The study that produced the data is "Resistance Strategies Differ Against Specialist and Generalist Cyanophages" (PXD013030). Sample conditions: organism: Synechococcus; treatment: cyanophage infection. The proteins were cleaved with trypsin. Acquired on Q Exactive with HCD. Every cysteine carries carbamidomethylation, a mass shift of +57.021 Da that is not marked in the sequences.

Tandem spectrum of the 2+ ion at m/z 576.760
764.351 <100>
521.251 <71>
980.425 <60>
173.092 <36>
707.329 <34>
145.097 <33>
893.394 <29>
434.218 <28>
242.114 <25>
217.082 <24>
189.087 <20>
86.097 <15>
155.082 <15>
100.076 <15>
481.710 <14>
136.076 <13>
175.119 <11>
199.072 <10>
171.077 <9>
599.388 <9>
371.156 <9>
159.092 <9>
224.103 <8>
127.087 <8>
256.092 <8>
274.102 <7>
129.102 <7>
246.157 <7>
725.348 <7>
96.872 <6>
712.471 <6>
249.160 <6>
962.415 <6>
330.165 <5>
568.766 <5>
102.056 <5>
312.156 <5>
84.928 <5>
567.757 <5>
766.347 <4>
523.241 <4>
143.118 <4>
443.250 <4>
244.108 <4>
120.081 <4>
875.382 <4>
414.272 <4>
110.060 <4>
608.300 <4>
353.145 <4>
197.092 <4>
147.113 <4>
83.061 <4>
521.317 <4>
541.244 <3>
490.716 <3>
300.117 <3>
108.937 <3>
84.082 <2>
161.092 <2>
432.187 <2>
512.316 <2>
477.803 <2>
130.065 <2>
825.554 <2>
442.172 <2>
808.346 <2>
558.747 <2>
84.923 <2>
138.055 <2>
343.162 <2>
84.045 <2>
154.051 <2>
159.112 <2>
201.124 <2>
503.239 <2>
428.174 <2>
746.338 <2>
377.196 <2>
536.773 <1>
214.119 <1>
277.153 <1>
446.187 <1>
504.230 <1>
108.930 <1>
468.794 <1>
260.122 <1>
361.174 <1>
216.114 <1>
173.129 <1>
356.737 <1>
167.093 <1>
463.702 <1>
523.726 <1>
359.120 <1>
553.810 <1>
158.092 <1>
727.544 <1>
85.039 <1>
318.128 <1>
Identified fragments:
ion	m/z
immonium E-H2O	84.045
immonium E	102.056
a2	145.097
b2-H2O	155.082
y1-NH3	158.092
immonium W	159.092
internal TS-CO	161.092
internal TS-H2O	171.077
b2	173.092
y1	175.119
internal TS	189.087
internal SE-H2O	199.072
internal GW-CO	216.114
internal SE	217.082
b3-H2O	242.114
internal GW	244.108
y2	246.157
internal SEG-H2O	256.092
b3	260.122
internal SEG	274.102
internal TSE-H2O	300.117
internal TSE	318.128
b4-H2O	371.156
y3	377.196
b5-H2O	428.174
y4	434.218
b5	446.187
y9-H2O 2+	481.710
y9 2+	490.716
y5-H2O	503.239
y5	521.251
y10 2+	541.244
precursor-H2O 2+	567.757
y6	707.329
y7-H2O	746.338
y7	764.351
y8-H2O	875.382
y8	893.394
y9-H2O	962.415
y9	980.425
Interpretation: ATSEGWSGMAR [confident]
Elemental formula: C47H73N15O17S
Bond coverage: 10 of 10
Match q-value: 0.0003
Measured neutral mass: 1151.505 Da